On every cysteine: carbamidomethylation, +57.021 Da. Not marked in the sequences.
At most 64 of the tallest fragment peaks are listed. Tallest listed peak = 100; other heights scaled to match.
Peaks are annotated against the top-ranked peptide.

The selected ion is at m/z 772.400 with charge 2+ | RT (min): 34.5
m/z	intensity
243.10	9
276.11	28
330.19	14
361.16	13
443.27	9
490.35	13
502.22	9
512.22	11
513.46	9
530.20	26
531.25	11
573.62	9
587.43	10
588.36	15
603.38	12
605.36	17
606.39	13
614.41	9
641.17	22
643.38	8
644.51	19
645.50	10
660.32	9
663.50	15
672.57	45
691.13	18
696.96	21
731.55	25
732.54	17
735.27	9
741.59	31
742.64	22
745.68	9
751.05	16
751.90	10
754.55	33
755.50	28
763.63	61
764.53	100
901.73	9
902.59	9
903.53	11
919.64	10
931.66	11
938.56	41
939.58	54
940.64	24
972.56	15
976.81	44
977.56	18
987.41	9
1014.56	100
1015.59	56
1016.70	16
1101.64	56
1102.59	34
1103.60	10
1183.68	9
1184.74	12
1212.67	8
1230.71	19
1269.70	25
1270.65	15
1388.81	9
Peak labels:
361.16  y3
490.35  y4
603.38  y5
731.55  y6
1014.56  y9
1101.64  y10
1230.71  y11
672.57  y12^2
443.27  b4
530.20  b5
1183.68  b11
1212.67  y11-H2O
512.22  b5-H2O
502.22  a5
763.63  prec-H2O^2
531.25  b5 13C
1015.59  y9 13C
1102.59  y10 13C
Candidate: AELESPSVQLESVR (99%)
Modifications: none; Calculated monoisotopic mass: 1542.7890 Da; Backbone bonds with an ion: 8 of 13; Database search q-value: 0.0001; Source protein: DRBM domain-containing protein (Tb03.28C22.80, Q57WD9); Protein's organism: Trypanosoma brucei; Observed mass: 1542.785 Da; Residues whose order the peaks leave open: A1-E2, P6-V8, S12-R14

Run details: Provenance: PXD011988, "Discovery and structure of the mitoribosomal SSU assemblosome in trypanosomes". organism=Trypanosoma brucei brucei TREU927. Proteins were cut into peptides with trypsin. The measurements were made on LTQ Orbitrap Elite. Fragment m/z values are accurate only to about 0.5.